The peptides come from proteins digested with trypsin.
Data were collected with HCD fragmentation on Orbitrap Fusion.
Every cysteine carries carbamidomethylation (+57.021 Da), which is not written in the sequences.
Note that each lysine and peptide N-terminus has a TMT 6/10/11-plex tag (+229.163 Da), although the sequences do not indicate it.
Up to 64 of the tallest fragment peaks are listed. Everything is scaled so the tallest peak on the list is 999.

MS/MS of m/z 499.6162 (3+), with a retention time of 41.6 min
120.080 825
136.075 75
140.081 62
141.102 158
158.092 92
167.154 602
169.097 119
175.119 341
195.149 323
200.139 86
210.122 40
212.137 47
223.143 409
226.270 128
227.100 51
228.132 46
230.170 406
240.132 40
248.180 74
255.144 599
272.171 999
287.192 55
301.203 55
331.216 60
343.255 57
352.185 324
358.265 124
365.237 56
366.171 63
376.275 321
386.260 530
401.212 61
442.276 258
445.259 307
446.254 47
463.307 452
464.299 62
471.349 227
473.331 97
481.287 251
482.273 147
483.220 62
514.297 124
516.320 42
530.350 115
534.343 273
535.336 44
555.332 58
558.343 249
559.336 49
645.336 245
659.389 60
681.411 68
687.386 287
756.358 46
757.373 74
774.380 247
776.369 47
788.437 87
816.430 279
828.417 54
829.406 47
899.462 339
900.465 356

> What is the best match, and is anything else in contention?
{"TNLEEFASK": 0.99}

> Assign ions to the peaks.
120.080 is imm F; 230.170 is tag ion; 331.216 is b1; 358.265 is y1-H2O; 376.275 is y1; 445.259 is b2; 463.307 is y2; 530.350 is a3; 534.343 is y3; 558.343 is b3; 659.389 is a4; 681.411 is y4; 687.386 is b4; 788.437 is a5; 816.430 is b5

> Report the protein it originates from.
Vacuolar-sorting protein SNF8 (SNF8, Q96H20), residues 45 to 53.

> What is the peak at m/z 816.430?
At m/z 816.430: b5, corresponding to the first 5 residues (TNLEE), charge 1+.